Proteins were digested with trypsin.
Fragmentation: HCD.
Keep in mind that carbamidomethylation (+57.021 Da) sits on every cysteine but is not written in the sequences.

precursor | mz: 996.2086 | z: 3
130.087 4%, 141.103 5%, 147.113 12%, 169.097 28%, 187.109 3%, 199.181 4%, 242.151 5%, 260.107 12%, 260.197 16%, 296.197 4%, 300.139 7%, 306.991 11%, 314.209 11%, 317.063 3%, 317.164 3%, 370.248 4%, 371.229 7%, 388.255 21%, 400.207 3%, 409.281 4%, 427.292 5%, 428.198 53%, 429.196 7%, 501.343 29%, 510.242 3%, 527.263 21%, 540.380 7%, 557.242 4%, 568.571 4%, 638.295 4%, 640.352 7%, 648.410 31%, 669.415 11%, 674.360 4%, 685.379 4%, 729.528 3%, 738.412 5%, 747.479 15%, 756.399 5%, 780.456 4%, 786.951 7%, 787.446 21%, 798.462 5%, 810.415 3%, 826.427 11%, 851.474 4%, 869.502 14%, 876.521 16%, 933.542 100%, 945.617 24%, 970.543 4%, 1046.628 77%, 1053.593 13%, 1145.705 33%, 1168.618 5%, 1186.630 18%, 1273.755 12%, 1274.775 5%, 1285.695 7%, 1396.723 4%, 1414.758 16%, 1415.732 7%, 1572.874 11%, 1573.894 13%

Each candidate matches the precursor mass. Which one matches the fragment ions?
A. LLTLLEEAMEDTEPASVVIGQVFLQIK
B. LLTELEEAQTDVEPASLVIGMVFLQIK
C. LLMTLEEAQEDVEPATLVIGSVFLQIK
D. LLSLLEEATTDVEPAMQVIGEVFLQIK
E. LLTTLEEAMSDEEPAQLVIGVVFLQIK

Candidate D: LLSLLEEATTDVEPAMQVIGEVFLQIK.

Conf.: 0.99
Interpreted peaks: y1 147.113 | y2 260.197 | y3 388.255 | y4 501.343 | y5 648.410 | y6 747.479 | y7 876.521 | y8 933.542 | y9 1046.628 | y10 1145.705 | y11 1273.755 | y13^2 738.412 | y14 1572.874 | y14^2 786.951 | y15^2 851.474 | b3 314.209 | b4 427.292 | b5 540.380 | b6 669.415 | b7 798.462 | b8 869.502 | b9 970.543 | b11 1186.630 | b12 1285.695 | y1-17 130.087 | y3-18 370.248 | y3-17 371.229 | b3-18 296.197 | b4-18 409.281 | b7-18 780.456 | b10-18 1053.593 | b11-18 1168.618 | b13-18 1396.723 | a2 199.181 | internal-PA-28 141.103 | internal-PA 169.097 | internal-LQ 242.151 | internal-MQ 260.107 | internal-PAM 300.139 | internal-PAMQ 428.198 | internal-PAMQV 527.263 | internal-PAMQVI 640.352